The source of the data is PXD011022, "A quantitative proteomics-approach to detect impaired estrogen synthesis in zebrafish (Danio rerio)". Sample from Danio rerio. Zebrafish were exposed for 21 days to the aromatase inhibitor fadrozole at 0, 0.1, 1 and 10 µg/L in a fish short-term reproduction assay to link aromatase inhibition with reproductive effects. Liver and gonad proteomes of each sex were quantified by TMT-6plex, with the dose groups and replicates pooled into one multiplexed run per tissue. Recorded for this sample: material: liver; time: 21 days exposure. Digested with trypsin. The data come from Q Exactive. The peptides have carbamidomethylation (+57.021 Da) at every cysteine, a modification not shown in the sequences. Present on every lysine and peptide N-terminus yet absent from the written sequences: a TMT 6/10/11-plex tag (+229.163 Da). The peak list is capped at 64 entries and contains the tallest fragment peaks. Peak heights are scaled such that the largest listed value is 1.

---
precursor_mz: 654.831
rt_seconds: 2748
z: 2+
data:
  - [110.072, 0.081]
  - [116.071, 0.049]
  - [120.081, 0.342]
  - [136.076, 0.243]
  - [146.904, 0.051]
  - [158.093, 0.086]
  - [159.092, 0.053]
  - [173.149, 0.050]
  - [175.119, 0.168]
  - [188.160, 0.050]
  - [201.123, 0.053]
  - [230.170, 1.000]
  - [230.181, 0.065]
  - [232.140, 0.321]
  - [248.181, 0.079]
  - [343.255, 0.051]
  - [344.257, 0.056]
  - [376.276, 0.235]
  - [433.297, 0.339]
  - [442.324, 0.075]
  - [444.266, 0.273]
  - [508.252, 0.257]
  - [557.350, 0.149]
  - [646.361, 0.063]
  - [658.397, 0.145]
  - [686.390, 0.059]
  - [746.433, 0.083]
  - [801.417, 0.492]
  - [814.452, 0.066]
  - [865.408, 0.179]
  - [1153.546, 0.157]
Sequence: VDLEDFEGR (prob. 0.99)
PTMs: only the fixed ones; Chemical formula: C54[13C]4H90N13[15N]O20; Theoretical neutral mass: 1307.6560 Da; Bonds covered: 6 of 8; Measured neutral mass: 1307.647 Da
Fragment ions:
| m/z | ion |
|---|---|
| 230.170 | whole tag |
| 801.417 | b5 |
| 120.081 | imm F |
| 232.140 | y2 |
| 444.266 | b2 |
| 508.252 | y4 |
| 865.408 | y7 |
| 175.119 | y1 |
| 557.350 | b3 |
| 658.397 | a4 |
| 158.093 | y1-NH3 |
| 686.390 | b4 |